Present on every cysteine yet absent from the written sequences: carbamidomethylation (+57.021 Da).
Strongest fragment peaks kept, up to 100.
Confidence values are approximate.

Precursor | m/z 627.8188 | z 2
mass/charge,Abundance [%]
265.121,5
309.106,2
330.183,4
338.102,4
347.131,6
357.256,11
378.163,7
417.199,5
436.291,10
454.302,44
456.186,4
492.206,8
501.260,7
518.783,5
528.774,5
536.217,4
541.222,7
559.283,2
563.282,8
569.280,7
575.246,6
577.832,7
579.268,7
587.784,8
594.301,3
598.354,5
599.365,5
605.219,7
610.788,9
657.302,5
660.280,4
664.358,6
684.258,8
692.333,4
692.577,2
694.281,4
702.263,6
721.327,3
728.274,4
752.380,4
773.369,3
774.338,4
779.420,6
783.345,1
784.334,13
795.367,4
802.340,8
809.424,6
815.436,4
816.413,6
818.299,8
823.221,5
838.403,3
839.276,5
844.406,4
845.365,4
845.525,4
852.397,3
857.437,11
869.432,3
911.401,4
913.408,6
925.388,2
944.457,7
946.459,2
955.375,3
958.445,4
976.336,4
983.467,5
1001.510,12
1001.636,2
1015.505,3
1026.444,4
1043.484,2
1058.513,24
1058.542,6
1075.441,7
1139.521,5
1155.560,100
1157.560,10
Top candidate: VPGGSGSDGSPPLK 99%
Molecular formula: C53H87N15O20; Theoretical neutral mass: 1253.6252 Da; Intensity explained: 38%; Precursor neutral mass: 1253.623 Da
Peak identities:
- y13+, 1155.560
- y4+, 454.302
- y12+, 1058.513
- y3+, 357.256
- y9+, 857.437
- y4-H2O+, 436.291
- y13-H2O++, 569.280
- y10+, 944.457
- y11-H2O+, 983.467
- y6+, 598.354

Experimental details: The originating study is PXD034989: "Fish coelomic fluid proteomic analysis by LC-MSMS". Enzyme: trypsin. The mass spectrometer used for acquisition was timsTOF Pro.